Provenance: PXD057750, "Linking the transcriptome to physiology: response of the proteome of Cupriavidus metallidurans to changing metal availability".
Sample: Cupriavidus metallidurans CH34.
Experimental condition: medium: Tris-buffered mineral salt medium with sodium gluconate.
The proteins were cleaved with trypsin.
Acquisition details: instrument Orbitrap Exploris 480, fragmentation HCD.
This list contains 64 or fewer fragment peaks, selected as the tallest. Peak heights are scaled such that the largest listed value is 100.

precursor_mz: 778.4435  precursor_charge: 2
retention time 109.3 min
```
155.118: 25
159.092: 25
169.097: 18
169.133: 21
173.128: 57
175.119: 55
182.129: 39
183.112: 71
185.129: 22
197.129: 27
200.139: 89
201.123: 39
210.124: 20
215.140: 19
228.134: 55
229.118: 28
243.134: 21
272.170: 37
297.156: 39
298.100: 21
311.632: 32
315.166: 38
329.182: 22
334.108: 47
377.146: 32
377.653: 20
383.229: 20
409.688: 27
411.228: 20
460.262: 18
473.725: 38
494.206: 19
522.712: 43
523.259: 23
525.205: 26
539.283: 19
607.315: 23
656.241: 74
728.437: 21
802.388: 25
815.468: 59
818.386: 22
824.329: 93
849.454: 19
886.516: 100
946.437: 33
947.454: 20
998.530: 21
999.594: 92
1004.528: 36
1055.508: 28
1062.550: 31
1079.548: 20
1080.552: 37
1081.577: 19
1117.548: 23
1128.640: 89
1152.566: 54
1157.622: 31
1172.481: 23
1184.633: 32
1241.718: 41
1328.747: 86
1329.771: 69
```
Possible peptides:
#1 QVSIEIASQLVNVR 99%
Chemical formula: C67H118N20O22
Calculated monoisotopic mass: 1554.8730 Da
Bond coverage: 8 of 13
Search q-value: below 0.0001
Source protein: Uncharacterized protein (Rmet_5071, Q1LD44)
Residues: 100-113
Neutral mass: 1554.872 Da
Residues whose order the peaks leave open: Q1-V2, Q9-V13
Fragment assignments: y1 +R (175.119), y6 (728.437), y7 +S (815.468), y8 +A (886.516), y9 +I (999.594), y10 +E (1128.640), y11 +I (1241.718), y12 +S (1328.747), b2 +QV (228.134), b3 +S (315.166), b2-H2O (210.124), b3-H2O (297.156), b4-NH3 (411.228), b5-H2O (539.283), a2 (200.139), int(SQL) (329.182)
Probably co-isolated: MSDAPSDFVDTMLK (2+, m/z 778.85): b3 (334.108), y5 (607.315), y9 (1055.508), y10 (1152.566)